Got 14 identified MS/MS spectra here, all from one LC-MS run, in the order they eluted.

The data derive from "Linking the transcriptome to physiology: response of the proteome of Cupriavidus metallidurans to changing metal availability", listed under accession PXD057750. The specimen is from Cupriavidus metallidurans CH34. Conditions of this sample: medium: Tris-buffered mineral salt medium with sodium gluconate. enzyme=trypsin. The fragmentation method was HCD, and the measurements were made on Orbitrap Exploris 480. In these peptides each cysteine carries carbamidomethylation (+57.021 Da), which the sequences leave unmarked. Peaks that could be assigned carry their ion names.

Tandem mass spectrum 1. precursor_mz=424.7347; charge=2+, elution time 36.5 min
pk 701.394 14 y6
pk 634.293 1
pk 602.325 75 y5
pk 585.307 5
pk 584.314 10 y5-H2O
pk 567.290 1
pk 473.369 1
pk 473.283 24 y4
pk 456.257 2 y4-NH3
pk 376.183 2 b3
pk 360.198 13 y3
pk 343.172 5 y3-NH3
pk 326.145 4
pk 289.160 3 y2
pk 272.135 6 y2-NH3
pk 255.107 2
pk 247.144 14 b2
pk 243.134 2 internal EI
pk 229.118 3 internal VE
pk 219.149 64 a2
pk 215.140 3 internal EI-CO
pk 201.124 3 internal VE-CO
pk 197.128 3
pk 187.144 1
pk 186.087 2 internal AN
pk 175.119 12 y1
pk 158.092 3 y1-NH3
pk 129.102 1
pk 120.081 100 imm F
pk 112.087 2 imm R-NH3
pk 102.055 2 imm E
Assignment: FVEIANR (0.99)
Precursor error: -0.4 ppm; Matched intensity: 95%; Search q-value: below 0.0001; From protein: 2-hydroxychromene-2-carboxylate isomerase (Rmet_2968, Q1LJ35); Species: Cupriavidus metallidurans

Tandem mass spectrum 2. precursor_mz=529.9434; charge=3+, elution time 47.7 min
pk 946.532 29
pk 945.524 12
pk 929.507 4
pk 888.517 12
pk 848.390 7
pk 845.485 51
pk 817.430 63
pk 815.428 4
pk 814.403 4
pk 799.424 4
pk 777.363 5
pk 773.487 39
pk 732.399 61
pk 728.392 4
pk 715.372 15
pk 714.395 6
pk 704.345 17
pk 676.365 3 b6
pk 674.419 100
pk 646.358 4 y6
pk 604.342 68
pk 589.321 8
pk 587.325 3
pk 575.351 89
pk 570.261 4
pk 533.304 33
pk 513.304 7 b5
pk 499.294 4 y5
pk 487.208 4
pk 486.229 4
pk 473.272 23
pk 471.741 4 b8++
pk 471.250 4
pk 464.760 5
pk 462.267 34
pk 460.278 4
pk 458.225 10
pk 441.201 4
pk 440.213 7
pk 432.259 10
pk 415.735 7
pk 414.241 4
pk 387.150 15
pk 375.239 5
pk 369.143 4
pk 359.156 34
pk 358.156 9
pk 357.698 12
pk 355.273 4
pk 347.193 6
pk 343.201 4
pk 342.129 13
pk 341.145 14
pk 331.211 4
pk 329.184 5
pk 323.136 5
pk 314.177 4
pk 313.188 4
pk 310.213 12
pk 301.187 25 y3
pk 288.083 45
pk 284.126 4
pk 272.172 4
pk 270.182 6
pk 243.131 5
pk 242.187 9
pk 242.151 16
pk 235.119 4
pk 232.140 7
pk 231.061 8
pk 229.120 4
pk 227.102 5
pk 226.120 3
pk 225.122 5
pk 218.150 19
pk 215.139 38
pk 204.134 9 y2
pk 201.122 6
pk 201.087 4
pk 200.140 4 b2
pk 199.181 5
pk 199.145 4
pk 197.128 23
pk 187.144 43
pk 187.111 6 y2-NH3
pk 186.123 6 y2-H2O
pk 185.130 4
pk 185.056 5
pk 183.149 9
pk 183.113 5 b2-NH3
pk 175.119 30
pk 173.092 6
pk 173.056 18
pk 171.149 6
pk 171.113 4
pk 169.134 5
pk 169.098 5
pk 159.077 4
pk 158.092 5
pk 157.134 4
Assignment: KAALEYHEFPTPGK (0.90)
Precursor error: -0.6 ppm; Matched intensity: 6%; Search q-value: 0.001; From protein: Fused malic enzyme oxidoreductase phosphotransacetylase (maeB1, Q1LIV8); Species: Cupriavidus metallidurans
Likely co-fragmented peptide: ITLQATTVGR (2+), giving 175.119: y1, 215.139: b2, 232.140: y2, 331.211: y3, 432.259: y4, 533.304: y5, 604.342: y6, 732.399: y7, 845.485: y8, 946.532: y9

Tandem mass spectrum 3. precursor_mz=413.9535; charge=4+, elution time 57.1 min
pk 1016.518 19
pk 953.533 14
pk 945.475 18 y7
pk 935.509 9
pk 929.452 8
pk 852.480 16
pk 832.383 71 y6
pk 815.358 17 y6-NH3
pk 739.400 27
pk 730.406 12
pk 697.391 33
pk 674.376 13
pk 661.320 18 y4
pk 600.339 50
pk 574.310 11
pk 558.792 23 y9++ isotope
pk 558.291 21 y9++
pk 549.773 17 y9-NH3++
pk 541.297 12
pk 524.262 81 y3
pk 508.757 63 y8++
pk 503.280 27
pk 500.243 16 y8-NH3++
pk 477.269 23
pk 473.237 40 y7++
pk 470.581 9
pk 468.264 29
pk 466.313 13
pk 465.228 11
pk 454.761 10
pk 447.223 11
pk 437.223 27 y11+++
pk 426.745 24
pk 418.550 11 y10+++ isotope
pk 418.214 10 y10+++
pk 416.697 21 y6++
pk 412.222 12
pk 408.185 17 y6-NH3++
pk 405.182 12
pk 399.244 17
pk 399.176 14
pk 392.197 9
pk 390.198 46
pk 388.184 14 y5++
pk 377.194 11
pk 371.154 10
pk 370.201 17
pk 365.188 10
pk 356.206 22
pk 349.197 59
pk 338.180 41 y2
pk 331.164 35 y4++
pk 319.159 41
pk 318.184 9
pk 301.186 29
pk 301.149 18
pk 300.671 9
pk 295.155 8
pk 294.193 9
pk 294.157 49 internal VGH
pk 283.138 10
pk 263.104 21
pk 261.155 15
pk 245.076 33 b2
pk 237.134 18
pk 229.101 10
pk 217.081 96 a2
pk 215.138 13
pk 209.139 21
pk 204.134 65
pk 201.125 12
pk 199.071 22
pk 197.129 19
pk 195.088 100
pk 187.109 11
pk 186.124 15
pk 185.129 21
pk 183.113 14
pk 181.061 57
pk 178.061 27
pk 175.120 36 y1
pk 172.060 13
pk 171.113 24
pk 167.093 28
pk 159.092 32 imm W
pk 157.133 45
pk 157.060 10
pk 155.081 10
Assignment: DEVGHVAIGNHWYR (0.99)
Precursor error: -0.4 ppm; Matched intensity: 37%; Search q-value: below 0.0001; From protein: Ferritin-like domain-containing protein (Rmet_1060, Q1LPI0); Species: Cupriavidus metallidurans

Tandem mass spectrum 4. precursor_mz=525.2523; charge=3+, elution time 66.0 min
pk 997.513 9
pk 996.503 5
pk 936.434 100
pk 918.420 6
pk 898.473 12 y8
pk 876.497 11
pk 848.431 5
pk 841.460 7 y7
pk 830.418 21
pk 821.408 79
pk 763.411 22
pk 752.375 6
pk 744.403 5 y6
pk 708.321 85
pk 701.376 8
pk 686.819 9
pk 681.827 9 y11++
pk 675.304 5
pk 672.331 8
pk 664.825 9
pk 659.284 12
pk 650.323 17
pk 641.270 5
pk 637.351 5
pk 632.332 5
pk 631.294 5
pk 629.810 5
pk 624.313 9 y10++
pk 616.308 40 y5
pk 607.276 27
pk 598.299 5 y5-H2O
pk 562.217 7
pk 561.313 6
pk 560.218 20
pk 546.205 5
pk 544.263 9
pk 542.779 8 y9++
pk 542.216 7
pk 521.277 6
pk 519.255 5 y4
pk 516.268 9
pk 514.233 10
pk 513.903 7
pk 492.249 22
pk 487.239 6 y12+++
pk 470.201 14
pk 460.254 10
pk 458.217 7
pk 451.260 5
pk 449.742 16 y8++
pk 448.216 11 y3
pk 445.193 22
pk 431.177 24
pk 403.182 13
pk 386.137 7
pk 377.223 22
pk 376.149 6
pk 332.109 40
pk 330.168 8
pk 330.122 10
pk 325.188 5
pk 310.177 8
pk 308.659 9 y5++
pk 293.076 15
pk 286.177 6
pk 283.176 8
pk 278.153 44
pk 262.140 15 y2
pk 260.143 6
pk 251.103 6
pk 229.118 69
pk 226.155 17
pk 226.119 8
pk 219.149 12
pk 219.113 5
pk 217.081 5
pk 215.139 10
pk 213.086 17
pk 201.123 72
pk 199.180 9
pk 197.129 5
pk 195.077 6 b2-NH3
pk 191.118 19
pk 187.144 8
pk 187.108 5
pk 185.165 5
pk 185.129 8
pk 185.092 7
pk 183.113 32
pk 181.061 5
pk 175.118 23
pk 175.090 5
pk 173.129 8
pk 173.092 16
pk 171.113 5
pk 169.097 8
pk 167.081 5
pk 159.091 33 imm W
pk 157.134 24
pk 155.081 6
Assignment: NPDYWGPKPAWDK (0.90)
Precursor error: -0.7 ppm; Matched intensity: 13%; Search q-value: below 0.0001; From protein: Periplasmic dipeptide transport protein (ABC-type dipeptide transport system, periplasmic component) (dppA, Q1LIJ6); Species: Cupriavidus metallidurans
Likely co-fragmented peptide: IDITDDVMK (2+), giving 229.118: b2, 278.153: y2, 377.223: y3, 492.249: y4, 607.276: y5, 708.321: y6, 821.408: y7, 936.434: y8

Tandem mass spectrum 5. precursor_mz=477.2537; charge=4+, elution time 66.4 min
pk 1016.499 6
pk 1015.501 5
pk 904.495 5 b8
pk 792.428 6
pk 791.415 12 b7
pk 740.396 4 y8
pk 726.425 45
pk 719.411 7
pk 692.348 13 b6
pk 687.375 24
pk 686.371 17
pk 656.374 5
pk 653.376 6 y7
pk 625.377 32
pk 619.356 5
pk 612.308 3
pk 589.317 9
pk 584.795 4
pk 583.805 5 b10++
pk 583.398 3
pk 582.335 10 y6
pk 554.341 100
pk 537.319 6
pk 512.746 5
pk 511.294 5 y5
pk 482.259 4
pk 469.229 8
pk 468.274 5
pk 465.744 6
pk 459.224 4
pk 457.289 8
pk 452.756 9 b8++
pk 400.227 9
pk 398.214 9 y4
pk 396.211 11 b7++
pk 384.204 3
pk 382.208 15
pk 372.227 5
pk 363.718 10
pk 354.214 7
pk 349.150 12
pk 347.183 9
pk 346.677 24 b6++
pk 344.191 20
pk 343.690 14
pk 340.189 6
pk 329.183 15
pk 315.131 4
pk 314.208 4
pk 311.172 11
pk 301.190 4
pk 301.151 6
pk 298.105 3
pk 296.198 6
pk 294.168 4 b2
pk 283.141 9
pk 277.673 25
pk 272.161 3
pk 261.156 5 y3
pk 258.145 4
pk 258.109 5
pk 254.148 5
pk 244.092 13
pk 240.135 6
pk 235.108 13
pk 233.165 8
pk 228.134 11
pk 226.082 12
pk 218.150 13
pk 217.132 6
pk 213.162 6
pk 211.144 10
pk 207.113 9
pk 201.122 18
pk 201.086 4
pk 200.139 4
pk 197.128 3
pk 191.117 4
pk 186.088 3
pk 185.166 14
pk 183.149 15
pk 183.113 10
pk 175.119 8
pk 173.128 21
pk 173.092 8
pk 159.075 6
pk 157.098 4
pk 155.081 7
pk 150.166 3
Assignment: HRPSVDVLFDSAAIHGGK (0.90)
Precursor error: +0.0 ppm; Matched intensity: 13%; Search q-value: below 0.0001; From protein: Protein-glutamate methylesterase/protein-glutamine glutaminase 1 (cheB1, Q1LH11); Species: Cupriavidus metallidurans

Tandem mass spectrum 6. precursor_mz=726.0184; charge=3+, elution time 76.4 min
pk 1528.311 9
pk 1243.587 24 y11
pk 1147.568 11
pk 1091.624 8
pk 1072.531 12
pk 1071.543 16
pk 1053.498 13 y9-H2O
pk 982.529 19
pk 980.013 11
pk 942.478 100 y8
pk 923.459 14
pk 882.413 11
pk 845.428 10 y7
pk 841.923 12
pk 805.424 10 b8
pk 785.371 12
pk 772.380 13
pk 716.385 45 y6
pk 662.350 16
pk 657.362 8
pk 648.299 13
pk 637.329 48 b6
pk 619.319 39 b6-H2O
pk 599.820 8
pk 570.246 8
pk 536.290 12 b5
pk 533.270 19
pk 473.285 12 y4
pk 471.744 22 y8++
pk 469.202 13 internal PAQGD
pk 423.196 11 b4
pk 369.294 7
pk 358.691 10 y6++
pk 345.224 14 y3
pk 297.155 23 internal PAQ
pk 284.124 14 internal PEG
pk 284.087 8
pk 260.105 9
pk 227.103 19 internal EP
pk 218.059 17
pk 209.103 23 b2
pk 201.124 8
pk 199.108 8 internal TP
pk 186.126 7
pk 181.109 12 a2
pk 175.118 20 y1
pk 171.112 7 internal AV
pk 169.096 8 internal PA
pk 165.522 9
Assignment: HAVDLTPAQGDEPEGWQGLR (0.99)
Precursor error: -0.5 ppm; Matched intensity: 64%; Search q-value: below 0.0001; From protein: Type IV pilus signal transduction protein PilI (pilI, Q1LQL9); Species: Cupriavidus metallidurans

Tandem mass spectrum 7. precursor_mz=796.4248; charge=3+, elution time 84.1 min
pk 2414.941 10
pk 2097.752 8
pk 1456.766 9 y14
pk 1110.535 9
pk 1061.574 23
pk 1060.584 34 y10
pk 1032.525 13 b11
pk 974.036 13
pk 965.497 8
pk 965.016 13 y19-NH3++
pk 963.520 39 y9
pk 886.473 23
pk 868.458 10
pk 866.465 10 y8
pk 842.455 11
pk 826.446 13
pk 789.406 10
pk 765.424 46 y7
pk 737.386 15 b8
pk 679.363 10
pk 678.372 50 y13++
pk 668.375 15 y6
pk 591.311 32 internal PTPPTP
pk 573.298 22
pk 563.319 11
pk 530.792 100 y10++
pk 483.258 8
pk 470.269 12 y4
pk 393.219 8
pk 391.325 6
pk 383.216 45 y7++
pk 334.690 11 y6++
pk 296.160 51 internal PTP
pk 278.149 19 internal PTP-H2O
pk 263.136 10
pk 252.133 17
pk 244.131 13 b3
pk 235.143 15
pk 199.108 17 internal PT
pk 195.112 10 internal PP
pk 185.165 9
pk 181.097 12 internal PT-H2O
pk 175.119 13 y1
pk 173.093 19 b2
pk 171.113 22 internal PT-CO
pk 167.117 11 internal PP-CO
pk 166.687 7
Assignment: TAAPTPPTPPTPPTPPTPPTPPTR (0.99)
Precursor error: -0.3 ppm; Matched intensity: 71%; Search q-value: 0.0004; From protein: Transcriptional regulator, TetR family (Rmet_4723, Q1LE41); Species: Cupriavidus metallidurans

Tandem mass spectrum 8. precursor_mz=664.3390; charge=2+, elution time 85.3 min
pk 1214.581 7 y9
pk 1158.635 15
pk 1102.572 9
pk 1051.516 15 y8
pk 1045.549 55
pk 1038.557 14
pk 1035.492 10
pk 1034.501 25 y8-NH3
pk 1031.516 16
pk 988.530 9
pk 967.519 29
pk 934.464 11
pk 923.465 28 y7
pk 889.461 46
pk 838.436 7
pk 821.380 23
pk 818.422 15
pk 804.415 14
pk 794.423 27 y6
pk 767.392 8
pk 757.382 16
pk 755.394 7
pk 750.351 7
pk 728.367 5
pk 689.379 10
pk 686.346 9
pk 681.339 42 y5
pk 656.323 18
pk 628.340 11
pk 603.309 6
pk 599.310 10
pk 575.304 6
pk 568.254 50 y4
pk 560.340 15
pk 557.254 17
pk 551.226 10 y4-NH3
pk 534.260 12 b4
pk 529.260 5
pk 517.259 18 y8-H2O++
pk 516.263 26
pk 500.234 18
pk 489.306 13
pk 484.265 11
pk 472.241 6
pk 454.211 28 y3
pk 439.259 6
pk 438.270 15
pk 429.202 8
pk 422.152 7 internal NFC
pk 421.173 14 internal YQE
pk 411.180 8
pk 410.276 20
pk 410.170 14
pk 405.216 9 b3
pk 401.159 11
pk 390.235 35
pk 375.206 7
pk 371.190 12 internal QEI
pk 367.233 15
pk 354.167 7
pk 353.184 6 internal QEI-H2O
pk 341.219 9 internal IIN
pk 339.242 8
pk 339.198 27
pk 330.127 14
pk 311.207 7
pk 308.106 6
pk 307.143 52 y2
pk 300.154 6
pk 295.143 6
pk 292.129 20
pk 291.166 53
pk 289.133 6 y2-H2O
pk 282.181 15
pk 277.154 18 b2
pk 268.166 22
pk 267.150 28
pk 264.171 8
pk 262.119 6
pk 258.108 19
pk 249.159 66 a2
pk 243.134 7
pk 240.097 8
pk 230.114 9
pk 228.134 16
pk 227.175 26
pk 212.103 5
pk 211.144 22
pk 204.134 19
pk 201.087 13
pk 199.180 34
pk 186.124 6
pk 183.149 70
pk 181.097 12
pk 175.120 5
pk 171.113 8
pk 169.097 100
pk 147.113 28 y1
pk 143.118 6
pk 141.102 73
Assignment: IYQEIINFCK (0.99)
Precursor error: -0.6 ppm; Matched intensity: 27%; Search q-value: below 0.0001; From protein: Isocitrate dehydrogenase [NADP] (icdA, Q1LGX5); Species: Cupriavidus metallidurans
Likely co-fragmented peptide: LIAPIAM[Oxidation]EEGLR (2+), giving 175.120: y1, 227.175: b2, 603.309: y5, 821.380: y7, 934.464: y8, 1031.516: y9

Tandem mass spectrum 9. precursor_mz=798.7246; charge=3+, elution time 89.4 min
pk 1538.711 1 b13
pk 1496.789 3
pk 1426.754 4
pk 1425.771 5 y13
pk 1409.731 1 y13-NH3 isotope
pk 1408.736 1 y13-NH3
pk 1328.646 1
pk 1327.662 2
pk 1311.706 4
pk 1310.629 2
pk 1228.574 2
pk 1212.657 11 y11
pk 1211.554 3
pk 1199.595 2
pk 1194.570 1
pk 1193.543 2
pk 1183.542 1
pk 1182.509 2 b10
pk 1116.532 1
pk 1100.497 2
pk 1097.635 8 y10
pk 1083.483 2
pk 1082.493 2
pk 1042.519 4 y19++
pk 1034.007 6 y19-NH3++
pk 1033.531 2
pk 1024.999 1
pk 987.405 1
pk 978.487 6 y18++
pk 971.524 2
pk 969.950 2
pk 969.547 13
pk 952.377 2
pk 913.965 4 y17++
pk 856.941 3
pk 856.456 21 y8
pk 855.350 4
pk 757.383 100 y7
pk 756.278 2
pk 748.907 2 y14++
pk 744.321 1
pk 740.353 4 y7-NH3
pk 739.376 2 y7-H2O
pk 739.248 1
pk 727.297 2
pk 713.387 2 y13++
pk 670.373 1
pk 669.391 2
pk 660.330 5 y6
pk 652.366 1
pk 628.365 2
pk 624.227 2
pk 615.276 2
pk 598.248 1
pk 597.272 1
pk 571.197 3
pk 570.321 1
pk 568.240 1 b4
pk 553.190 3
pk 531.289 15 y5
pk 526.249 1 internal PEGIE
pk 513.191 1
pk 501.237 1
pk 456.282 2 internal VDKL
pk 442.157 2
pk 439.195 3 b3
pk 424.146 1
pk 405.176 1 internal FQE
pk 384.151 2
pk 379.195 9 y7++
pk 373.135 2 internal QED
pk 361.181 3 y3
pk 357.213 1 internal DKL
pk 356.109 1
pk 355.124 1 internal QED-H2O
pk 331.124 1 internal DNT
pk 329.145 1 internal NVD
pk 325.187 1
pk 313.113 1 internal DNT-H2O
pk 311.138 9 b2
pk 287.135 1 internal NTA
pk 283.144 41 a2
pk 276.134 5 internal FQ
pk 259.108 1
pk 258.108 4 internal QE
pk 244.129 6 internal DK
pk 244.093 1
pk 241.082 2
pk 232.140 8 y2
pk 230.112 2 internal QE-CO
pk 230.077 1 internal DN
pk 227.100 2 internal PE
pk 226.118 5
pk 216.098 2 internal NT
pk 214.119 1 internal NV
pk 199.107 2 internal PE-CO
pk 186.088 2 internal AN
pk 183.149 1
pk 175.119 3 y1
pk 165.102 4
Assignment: YFQEDNTANVDKLVPEGIEGR (0.99)
Precursor error: +0.9 ppm; Matched intensity: 73%; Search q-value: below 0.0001; From protein: Inosine-5'-monophosphate dehydrogenase (guaB, Q1LND2); Species: Cupriavidus metallidurans

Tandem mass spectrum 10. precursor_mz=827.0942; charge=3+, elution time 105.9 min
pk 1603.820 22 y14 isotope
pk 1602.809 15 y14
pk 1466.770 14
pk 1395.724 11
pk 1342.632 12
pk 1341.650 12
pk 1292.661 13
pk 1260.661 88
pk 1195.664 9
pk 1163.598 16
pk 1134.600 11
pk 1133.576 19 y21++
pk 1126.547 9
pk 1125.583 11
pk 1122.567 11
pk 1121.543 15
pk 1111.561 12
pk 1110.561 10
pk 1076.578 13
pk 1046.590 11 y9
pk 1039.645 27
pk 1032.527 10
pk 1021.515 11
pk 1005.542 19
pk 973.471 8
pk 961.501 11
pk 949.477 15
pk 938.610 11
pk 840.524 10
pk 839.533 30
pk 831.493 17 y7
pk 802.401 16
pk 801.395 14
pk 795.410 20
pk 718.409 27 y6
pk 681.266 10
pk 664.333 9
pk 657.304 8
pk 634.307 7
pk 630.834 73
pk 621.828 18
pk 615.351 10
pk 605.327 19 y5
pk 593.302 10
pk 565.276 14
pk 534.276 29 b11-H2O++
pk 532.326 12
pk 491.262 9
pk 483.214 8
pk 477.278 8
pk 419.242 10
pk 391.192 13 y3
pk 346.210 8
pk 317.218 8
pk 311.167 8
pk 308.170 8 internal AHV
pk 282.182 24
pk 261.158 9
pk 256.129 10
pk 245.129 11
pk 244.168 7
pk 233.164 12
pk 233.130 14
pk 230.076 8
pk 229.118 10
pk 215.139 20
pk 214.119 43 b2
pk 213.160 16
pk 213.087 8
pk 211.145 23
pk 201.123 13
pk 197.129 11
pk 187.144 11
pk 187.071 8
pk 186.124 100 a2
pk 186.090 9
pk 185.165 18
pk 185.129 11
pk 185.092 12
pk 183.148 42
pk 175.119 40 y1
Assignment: NVADGIAHVHASFNNTIITITDR (0.90)
Precursor error: -0.3 ppm; Matched intensity: 27%; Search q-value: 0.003; From protein: Small ribosomal subunit protein uS11 (rpsK, Q1LI61); Species: Cupriavidus metallidurans
Likely co-fragmented peptide: LAPLPSATQTALCALK (2+), giving 185.129: b2, 282.182: b3, 491.262: y4, 1005.542: y9, 1076.578: y10, 1260.661: y12, 1395.724: b14

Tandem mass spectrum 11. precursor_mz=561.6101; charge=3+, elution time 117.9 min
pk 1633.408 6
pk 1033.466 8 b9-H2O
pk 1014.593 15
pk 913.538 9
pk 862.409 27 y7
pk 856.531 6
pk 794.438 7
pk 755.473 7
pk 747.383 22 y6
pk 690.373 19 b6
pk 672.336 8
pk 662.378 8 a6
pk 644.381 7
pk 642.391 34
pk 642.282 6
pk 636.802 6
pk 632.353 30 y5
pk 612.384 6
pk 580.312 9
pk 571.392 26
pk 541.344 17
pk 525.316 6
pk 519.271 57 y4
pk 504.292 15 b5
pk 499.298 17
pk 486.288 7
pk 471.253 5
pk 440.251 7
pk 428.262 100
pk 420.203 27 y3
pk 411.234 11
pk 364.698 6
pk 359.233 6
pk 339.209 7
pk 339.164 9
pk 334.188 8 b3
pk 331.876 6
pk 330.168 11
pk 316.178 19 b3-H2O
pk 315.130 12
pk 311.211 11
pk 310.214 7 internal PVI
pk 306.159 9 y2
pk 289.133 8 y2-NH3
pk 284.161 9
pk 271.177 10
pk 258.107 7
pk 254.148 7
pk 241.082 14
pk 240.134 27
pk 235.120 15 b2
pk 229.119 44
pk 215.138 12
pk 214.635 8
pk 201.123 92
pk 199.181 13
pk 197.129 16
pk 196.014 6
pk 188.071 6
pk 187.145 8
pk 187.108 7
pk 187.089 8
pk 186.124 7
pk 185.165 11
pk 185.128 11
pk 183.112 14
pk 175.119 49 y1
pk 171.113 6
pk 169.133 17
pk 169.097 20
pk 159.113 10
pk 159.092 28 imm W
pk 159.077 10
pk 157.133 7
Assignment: HPVIGWMDDLVNMR (0.99)
Precursor error: +1.0 ppm; Matched intensity: 31%; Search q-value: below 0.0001; From protein: Peptidase M16-like protein (Zn-dependent peptidase) (Rmet_0282, Q1LRQ8); Species: Cupriavidus metallidurans
Likely co-fragmented peptide: DLTPAAVTGTLTIPVGR (3+), giving 229.119: b2, 330.168: b3, 428.262: y4, 541.344: y5, 642.391: y6, 755.473: y7, 856.531: y8, 1014.593: y10

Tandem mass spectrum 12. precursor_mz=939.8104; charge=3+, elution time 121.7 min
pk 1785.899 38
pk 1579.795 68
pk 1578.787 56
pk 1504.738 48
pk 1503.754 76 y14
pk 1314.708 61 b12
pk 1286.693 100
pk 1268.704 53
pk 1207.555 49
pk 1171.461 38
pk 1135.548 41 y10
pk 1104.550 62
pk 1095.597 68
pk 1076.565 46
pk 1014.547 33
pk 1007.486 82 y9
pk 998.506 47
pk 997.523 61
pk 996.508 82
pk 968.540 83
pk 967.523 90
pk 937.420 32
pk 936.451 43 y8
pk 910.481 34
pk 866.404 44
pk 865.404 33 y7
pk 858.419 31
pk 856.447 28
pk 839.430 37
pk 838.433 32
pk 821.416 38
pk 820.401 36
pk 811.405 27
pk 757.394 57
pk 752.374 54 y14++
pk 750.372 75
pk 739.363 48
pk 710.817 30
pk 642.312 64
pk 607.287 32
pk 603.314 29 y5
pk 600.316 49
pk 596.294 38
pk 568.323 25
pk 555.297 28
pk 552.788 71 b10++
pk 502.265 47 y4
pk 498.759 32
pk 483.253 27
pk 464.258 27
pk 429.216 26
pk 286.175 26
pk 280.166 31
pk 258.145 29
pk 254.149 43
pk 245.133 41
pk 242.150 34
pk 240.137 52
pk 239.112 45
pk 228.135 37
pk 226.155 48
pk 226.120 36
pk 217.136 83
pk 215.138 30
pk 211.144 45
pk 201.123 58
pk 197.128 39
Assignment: RLQMAYGVNAPIPSLAQAADFTPTER (0.90)
Precursor error: -6.6 ppm; Matched intensity: 17%; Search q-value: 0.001; From protein: Luciferase-like monooxygenase (Rmet_2888, Q1LJB5); Species: Cupriavidus metallidurans

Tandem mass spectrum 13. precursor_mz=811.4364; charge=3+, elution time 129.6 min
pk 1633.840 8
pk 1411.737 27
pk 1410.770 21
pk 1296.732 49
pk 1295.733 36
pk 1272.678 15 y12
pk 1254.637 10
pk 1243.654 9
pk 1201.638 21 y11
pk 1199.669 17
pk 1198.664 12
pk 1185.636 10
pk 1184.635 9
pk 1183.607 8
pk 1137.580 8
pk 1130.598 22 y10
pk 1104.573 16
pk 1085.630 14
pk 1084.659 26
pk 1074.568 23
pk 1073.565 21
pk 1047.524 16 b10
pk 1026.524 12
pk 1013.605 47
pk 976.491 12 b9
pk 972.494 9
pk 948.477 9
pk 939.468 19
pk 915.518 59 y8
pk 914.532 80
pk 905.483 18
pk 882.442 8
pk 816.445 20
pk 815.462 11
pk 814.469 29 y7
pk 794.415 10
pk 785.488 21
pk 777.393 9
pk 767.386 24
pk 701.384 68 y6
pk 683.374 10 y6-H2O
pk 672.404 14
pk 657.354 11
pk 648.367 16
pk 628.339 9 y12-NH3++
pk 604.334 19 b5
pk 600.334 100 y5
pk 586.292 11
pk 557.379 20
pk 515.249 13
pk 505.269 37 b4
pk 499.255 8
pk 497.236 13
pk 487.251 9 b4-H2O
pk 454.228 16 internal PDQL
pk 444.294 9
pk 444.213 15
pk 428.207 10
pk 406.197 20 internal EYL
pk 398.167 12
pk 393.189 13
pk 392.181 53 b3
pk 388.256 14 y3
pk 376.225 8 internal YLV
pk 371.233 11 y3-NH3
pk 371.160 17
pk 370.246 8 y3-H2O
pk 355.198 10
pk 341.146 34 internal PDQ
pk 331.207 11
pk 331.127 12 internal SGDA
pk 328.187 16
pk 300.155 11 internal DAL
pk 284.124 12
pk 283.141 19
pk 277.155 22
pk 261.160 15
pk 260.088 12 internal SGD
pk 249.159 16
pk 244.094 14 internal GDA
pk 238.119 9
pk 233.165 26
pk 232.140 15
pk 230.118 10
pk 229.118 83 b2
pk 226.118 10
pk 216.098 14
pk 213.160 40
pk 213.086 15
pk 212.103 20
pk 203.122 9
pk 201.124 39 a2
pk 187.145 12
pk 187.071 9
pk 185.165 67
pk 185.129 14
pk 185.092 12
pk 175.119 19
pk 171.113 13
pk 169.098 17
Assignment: VEYLVLSGDALAASQTITPDQLK (0.99)
Precursor error: +1.1 ppm; Matched intensity: 38%; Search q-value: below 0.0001; From protein: Periplasmic chaperone PpiD (ppiD, Q1LM65); Species: Cupriavidus metallidurans
Likely co-fragmented peptide: IVDPNAVELDLLVGR (2+), giving 175.119: y1, 213.160: b2, 232.140: y2, 328.187: b3, 331.207: y3, 444.294: y4, 557.379: y5, 672.404: y6, 785.488: y7, 914.532: y8, 1013.605: y9, 1295.733: y12

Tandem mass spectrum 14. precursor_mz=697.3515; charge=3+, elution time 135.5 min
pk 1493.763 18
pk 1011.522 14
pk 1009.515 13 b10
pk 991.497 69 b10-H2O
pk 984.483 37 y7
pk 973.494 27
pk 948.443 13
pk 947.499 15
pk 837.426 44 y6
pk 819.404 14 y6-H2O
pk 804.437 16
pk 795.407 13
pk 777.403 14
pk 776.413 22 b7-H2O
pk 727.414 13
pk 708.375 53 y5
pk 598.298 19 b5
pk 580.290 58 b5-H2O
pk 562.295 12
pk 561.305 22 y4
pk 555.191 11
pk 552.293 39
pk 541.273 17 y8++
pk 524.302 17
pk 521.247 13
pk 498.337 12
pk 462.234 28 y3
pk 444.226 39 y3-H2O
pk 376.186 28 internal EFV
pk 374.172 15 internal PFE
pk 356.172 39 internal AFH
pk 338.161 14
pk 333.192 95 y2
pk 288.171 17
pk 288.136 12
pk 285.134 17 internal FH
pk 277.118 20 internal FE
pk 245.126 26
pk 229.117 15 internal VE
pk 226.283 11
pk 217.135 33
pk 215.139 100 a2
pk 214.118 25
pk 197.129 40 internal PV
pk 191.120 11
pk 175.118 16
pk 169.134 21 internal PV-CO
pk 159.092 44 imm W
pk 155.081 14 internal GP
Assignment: EIAFHPVGTGPFEFVEWK (0.90)
Precursor error: +0.8 ppm; Matched intensity: 68%; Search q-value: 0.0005; From protein: Glutathione-binding protein GsiB (dppA1b, Q1LNI5); Species: Cupriavidus metallidurans